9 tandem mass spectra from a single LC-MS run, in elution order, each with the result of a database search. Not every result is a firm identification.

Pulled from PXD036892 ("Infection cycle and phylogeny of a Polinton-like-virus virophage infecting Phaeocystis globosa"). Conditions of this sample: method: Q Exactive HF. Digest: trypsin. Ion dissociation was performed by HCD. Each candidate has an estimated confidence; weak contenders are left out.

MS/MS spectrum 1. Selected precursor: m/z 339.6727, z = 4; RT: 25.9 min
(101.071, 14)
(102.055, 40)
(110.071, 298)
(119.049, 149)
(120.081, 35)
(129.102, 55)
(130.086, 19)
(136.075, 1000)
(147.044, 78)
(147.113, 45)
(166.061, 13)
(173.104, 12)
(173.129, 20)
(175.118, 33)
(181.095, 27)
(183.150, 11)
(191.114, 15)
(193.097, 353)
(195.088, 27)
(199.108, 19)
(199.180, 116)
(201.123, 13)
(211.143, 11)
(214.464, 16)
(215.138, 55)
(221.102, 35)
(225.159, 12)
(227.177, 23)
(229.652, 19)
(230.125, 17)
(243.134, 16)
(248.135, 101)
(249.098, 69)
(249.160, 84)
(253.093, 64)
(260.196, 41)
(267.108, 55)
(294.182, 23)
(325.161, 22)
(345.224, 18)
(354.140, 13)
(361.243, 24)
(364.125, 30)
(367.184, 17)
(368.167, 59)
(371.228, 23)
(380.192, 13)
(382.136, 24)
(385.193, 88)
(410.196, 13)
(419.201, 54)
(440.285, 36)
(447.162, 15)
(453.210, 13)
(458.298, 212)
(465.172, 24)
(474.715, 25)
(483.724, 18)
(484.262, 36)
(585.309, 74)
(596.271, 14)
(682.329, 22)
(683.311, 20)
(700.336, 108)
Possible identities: no peptide assigned

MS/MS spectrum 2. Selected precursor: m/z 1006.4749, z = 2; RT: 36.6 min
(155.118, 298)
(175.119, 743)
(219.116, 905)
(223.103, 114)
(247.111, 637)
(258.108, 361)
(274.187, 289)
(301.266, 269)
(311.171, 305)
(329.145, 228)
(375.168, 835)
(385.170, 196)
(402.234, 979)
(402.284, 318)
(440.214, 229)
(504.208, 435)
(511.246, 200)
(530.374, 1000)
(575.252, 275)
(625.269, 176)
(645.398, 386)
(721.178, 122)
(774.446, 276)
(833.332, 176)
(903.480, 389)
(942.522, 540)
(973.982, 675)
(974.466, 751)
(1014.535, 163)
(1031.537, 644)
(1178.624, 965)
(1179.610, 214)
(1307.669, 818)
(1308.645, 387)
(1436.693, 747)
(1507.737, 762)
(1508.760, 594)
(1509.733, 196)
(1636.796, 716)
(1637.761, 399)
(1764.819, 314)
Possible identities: {"M(+15.99)VQEAEEFQEEDKKVR as its M+1 isotope": "99%"}
Formula: C84H135N23O32S
Monoisotopic mass: 2009.9364 Da
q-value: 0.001
Annotated peaks: {"y4": 530.374, "y9": 1178.624, "a2": 219.116, "b3": 375.168, "y10": 1307.669, "y12": 1507.737, "y11": 1436.693, "y1": 175.119, "y13": 1636.796, "precursor-CH4SO²⁺": 973.982, "y8": 1031.537, "b2": 247.111, "b4": 504.208, "y7": 903.480, "y5": 645.398, "QE internal": 258.108, "y3": 402.284, "y14": 1764.819, "b3-CH4SO": 311.171, "y2": 274.187, "y6": 774.446, "b5": 575.252, "b4-CH4SO": 440.214, "QEA internal": 329.145, "b7": 833.332, "y8-NH3": 1014.535}

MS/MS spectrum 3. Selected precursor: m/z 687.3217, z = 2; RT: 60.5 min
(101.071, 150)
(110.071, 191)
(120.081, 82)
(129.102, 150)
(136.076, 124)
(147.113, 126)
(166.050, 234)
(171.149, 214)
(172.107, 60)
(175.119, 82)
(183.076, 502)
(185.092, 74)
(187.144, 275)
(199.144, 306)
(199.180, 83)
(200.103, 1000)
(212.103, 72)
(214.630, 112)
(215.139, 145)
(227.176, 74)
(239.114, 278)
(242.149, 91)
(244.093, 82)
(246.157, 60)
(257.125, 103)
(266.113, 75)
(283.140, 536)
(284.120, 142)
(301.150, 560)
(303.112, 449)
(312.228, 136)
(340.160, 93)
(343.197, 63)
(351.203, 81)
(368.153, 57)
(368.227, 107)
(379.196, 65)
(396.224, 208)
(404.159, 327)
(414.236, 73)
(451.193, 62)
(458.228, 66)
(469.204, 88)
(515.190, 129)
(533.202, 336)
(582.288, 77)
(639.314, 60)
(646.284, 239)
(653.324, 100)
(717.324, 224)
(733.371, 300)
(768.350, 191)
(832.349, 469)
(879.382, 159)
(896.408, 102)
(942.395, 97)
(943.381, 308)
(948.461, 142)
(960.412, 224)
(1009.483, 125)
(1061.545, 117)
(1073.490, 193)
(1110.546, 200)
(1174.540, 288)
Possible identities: {"AQTLQDAIETHM(+15.99)": "99%"}
Formula: C56H92N16O22S
Monoisotopic mass: 1372.6293 Da
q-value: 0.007
Termini: one end was not made by the enzyme
Annotated peaks: {"b2": 200.103, "b3": 301.150, "b3-H2O": 283.140, "b2-NH3": 183.076, "y7": 832.349, "y2": 303.112, "y4": 533.202, "y3": 404.159, "y8-NH3": 943.381, "y10": 1174.540, "y2-CH4SO": 239.114, "TL-CO internal": 187.144, "y5": 646.284, "y1": 166.050, "y8": 960.412, "y6": 717.324, "b4-H2O": 396.224, "y10-CH4SO": 1110.546, "y9": 1073.490, "immonium H": 110.071, "y7-CH4SO": 768.350, "immonium Q": 101.071, "TL internal": 215.139, "b3-NH3": 284.120, "y4-H2O": 515.190, "y8-CH4SO": 896.408, "y6-CH4SO": 653.324, "y8-H2O": 942.395, "y3-CH4SO": 340.160, "LQ internal": 242.149, "y4-CH4SO": 469.204, "QD internal": 244.093, "y5-CH4SO": 582.288, "b4": 414.236, "TLQD internal": 458.228, "QTL internal": 343.197, "b6-H2O": 639.314, "a2": 172.107, "ETH internal": 368.153}

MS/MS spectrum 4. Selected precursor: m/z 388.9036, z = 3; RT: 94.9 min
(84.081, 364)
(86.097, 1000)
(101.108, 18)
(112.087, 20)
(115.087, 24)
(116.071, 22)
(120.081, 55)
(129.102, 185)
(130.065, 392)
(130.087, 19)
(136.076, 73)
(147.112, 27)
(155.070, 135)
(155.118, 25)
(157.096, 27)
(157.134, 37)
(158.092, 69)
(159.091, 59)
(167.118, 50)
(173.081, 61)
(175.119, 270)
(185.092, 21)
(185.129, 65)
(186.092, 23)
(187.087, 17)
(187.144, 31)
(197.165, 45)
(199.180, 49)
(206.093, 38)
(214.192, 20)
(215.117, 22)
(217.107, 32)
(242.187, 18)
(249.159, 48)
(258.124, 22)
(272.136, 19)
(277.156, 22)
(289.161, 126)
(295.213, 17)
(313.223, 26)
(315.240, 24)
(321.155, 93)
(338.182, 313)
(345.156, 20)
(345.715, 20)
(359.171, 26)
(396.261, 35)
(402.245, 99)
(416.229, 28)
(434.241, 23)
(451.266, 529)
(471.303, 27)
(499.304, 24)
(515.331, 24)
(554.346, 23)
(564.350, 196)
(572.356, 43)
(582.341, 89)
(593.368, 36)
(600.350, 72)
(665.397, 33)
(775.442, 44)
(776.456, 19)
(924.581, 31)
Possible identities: {"KIAWTLLYR as its M+1 isotope": "99%"}
Formula: C57H90N14O12
Monoisotopic mass: 1162.6863 Da
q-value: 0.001
Annotated peaks: {"immonium L/I": 86.097, "y3": 451.266, "immonium K-NH3": 84.081, "y2": 338.182, "y1": 175.119, "y4": 564.350, "y2-NH3": 321.155, "b5-H2O": 582.341, "immonium Y": 136.076, "b5": 600.350, "y1-NH3": 158.092, "IA internal": 185.129, "immonium W": 159.091, "LY-CO internal": 249.159, "a5": 572.356, "IA-CO internal": 157.134, "y5": 665.397, "AWT internal": 359.171, "b3": 313.223, "b4": 499.304, "y3-NH3": 434.241, "LY internal": 277.156, "AW internal": 258.124, "immonium R-NH3": 112.087, "a2": 214.192, "b2": 242.187, "a1": 101.108, "b3-H2O": 295.213}

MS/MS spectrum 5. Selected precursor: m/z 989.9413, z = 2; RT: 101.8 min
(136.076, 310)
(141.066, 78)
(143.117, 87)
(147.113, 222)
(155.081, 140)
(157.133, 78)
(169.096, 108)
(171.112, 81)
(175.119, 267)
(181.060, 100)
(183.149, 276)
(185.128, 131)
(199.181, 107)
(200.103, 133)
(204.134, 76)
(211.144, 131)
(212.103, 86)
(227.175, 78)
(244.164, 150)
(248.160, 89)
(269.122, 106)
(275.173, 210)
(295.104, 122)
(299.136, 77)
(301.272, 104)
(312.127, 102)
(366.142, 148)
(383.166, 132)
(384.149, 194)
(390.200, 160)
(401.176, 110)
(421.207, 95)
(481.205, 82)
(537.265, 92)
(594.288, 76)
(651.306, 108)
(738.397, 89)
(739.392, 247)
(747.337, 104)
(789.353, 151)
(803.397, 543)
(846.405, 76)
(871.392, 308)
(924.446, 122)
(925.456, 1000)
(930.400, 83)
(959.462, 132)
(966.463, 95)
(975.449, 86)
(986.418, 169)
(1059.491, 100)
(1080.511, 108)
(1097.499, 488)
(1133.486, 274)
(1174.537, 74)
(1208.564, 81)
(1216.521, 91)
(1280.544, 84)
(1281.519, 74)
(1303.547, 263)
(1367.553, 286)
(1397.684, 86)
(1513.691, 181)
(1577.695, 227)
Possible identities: {"AGASNPISM(+15.99)FDGYNFDGAK as its M+1 isotope": "99%"}
Formula: C86H124N22O30S
Monoisotopic mass: 1976.8574 Da
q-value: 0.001
Annotated peaks: {"immonium Y": 136.076, "y8": 871.392, "y12": 1367.553, "y10": 1133.486, "y12-CH4SO": 1303.547, "y14": 1577.695, "y1": 147.113, "y3": 275.173, "b5-NH3": 384.149, "y14-CH4SO": 1513.691, "y9": 986.418, "y4": 390.200, "y14²⁺": 789.353, "b3": 200.103, "b5-H2O": 383.166, "b5": 401.176, "y6": 651.306, "b4-H2O": 269.122, "y5": 537.265, "y11-CH4SO": 1216.521, "b6-NH3": 481.205, "SNP internal": 299.136, "b7-NH3": 594.288}

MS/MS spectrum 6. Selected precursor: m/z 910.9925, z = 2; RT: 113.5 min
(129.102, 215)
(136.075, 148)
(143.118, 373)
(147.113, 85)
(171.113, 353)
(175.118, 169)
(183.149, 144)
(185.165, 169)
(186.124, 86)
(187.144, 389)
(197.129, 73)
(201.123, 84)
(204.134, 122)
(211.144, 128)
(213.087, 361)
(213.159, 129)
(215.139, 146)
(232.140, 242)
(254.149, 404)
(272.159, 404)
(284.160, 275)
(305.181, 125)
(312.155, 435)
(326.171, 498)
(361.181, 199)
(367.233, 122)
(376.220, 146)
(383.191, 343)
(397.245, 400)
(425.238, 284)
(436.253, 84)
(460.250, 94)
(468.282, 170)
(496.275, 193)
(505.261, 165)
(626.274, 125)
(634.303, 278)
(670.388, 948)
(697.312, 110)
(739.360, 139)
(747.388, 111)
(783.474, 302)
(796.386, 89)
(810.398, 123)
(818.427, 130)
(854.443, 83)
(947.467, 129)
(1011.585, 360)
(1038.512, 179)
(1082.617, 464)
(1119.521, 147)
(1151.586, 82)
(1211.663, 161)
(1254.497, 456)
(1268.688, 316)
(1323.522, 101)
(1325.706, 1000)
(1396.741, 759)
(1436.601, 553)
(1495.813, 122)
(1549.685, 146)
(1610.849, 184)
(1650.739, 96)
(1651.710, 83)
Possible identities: unidentified

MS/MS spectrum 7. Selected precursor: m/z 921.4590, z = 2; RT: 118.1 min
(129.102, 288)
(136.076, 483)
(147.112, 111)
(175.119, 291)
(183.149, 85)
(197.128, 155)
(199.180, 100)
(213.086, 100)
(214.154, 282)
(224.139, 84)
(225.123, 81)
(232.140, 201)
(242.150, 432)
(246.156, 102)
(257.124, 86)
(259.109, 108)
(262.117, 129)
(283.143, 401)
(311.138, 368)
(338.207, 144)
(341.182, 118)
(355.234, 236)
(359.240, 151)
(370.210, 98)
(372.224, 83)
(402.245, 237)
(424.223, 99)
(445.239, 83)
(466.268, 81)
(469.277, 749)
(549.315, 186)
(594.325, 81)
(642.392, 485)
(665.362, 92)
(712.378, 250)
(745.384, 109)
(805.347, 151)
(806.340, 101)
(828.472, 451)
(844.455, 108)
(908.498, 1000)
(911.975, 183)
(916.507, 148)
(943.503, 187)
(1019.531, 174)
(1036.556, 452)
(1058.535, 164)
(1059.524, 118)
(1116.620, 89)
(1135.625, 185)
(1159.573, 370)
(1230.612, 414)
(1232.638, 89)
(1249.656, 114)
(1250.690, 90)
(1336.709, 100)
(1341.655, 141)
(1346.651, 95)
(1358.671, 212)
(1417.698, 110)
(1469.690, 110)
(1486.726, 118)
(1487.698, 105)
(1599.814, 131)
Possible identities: {"YFLADDTVAVFEPPQK as its M+2 isotope": "70%"}
Annotated peaks: {"y4": 469.277, "immonium Y": 136.076, "a2": 283.143, "b2": 311.138, "y1-H2O": 129.102, "y1": 147.112, "y6": 745.384, "y7": 844.455, "b3": 424.223, "y3": 372.224}

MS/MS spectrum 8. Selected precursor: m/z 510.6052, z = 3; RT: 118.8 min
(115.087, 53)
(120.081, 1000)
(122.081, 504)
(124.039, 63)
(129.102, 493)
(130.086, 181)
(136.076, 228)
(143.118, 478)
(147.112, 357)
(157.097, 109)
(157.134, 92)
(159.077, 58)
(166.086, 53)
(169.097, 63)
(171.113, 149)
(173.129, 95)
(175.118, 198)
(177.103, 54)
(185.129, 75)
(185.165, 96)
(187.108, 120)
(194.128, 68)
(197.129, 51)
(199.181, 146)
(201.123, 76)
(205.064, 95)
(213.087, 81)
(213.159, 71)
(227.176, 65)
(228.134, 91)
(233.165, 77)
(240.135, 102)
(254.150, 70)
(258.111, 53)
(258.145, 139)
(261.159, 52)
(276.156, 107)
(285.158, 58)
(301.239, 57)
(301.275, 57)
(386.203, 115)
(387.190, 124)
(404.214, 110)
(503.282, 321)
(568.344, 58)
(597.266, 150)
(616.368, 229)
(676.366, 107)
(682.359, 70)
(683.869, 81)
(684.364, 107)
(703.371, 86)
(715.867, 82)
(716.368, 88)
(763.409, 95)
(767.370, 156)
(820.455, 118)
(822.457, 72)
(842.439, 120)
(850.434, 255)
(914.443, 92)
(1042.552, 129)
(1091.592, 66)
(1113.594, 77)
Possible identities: not identified

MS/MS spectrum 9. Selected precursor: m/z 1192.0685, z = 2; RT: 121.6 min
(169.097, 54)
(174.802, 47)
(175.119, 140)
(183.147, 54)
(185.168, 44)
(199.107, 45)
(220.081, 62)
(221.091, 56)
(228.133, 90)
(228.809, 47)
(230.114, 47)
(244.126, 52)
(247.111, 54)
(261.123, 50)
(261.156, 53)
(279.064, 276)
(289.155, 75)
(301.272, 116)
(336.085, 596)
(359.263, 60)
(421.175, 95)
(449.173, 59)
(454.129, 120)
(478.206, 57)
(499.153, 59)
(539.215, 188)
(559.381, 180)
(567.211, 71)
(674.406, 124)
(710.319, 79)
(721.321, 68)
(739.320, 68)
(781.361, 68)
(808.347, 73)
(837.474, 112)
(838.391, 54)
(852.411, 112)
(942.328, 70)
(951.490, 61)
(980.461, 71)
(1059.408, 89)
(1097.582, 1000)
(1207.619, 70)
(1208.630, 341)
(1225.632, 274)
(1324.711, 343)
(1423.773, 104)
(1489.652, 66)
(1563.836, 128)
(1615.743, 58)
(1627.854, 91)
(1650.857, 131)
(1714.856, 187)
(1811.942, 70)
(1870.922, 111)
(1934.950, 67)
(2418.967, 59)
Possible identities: {"M(+31.99)DGIGYSGM(+15.99)VVQPYYDSLLVK": "90%"}
Formula: C106H163N23O35S2
Monoisotopic mass: 2382.1123 Da
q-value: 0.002
Annotated peaks: {"y9": 1097.582, "b3": 336.085, "y11": 1324.711, "y10-NH3": 1208.630, "b2": 279.064, "y10": 1225.632, "PYYD internal": 539.215, "y15": 1714.856, "y5": 559.381, "y14-CH4SO": 1563.836, "y6": 674.406, "y7": 837.474, "y12": 1423.773, "a4": 421.175, "y14": 1627.854, "VQ internal": 228.133, "b10": 1059.408, "y10-H2O": 1207.619, "b9-H2O": 942.328, "y17": 1934.950, "y3": 359.263, "b4": 449.173, "GY internal": 221.091, "M(+15.99)V internal": 247.111, "PY internal": 261.123}